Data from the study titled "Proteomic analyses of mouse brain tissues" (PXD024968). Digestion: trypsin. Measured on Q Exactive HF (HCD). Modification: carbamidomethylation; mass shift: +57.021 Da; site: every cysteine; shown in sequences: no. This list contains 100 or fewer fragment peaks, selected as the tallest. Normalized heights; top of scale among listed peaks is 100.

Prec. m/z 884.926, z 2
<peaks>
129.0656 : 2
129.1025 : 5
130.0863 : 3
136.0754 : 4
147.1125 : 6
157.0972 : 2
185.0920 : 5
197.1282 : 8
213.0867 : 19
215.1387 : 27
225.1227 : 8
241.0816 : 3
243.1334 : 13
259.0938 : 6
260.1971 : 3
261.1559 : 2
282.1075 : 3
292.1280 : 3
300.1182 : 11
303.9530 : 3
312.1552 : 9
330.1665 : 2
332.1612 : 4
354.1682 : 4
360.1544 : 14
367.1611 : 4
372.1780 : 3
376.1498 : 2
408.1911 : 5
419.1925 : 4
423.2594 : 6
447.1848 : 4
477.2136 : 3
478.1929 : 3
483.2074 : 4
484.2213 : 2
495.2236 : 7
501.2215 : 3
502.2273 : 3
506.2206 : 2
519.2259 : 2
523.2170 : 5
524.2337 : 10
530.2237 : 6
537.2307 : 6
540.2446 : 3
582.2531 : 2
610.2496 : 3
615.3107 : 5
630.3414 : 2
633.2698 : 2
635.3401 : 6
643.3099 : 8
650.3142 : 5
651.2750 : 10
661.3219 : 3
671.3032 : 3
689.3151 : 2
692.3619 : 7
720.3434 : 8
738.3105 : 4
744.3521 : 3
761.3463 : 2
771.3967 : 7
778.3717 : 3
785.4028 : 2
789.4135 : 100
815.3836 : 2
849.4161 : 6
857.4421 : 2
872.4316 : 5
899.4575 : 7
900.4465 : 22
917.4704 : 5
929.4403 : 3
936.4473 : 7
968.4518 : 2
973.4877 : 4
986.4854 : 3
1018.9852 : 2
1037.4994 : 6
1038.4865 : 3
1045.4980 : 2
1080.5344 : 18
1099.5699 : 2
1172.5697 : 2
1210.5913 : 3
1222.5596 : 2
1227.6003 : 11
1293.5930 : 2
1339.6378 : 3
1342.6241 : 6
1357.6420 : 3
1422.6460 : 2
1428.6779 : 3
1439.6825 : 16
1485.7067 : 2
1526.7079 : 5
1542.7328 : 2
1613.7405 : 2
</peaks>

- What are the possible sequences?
  ELSPDFYQPGPDYIK [99%]

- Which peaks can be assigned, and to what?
    129.1025 y1-H2O
  130.0863 y1-NH3
  136.0754 immonium Y
  147.1125 y1
  157.0972 int. SP-CO
  185.0920 int. SP
  213.0867 int. PD
  215.1387 a2
  225.1227 b2-H2O
  243.1334 b2
  260.1971 y2
  282.1075 int. SPD-H2O
  292.1280 int. YQ
  300.1182 int. SPD
  312.1552 b3-H2O
  330.1665 b3
  360.1544 int. PDF
  367.1611 int. PGPD
  376.1498 int. PDY
  423.2594 y3
  447.1848 int. SPDF
  523.2170 int. PDFY
  524.2337 b5-H2O
  530.2237 int. PGPDY
  635.3401 y5
  643.3099 int. PGPDYI
  651.2750 int. PDFYQ
  661.3219 a6
  671.3032 b6-H2O
  689.3151 b6
  692.3619 y6
  720.3434 y12(2+)
  771.3967 y7-H2O
  789.4135 y7
  899.4575 y8-H2O
  900.4465 y8-NH3
  917.4704 y8
  1080.5344 y9
  1227.6003 y10
  1342.6241 y11
  1422.6460 y12-NH3
  1439.6825 y12
  1526.7079 y13
Probably co-isolated: ELEEISERLEEAGGATSAQIEM(ox)NK, 3+, precursor 884.09. Ions: y2 261.1559, b3 372.1780, y3 408.1911, b4 501.2215, y4 537.2307, y5 650.3142, y6 778.3717, y7 849.4161, y8 936.4473, b11 1357.6420, b12 1428.6779, b13 1485.7067, b14 1542.7328